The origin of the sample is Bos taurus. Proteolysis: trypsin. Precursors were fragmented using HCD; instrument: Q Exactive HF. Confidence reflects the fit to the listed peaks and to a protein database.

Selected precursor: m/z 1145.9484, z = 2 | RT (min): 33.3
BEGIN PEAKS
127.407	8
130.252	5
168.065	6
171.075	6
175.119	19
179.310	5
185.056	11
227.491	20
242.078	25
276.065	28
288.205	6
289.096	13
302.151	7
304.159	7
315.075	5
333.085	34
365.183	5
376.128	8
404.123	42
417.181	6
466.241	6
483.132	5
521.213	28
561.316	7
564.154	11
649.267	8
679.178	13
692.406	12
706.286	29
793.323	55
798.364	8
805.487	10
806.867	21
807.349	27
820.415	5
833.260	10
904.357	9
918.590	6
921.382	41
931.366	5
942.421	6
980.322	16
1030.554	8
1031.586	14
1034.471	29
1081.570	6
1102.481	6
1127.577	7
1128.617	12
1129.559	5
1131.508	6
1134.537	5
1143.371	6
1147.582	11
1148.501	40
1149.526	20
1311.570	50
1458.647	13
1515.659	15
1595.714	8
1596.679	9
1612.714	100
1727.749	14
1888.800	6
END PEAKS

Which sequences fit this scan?
- DC(cam)GAC(cam)DPGFYNLQSGQGC(cam)ER - secure, 99%

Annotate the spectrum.
| m/z | ion |
|---|---|
| 1612.714 | y14+ |
| 793.323 | y7+ |
| 1311.570 | y11+ |
| 404.123 | b4+ |
| 921.382 | y8+ |
| 1148.501 | y10+ |
| 333.085 | b3+ |
| 1034.471 | y9+ |
| 706.286 | y6+ |
| 521.213 | y4+ |
| 276.065 | b2+ |
| 806.867 | y14++ |
| 175.119 | y1+ |
| 980.322 | b9+ |
| 1515.659 | y13+ |
| 1727.749 | y15+ |
| 1458.647 | y12+ |
| 289.096 | internal-C(cam)GA |
| 679.178 | b6+ |
| 564.154 | b5+ |
| 833.260 | b8+ |
| 904.357 | y8-NH3+ |
| 649.267 | y5+ |
| 1595.714 | y14-NH3+ |
| 798.364 | y14-NH3++ |
| 376.128 | a4+ |
| 304.159 | y2+ |
| 302.151 | internal-PGF |
| 1143.371 | b10+ |
| 315.075 | b3-H2O+ |

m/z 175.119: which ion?
m/z 175.119 = y1+; the last residue (R), charge 1+.

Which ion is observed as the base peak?
For m/z 1612.714, the assignment is y14+: the last 14 residues (PGFYNLQSGQGCER), charge 1+.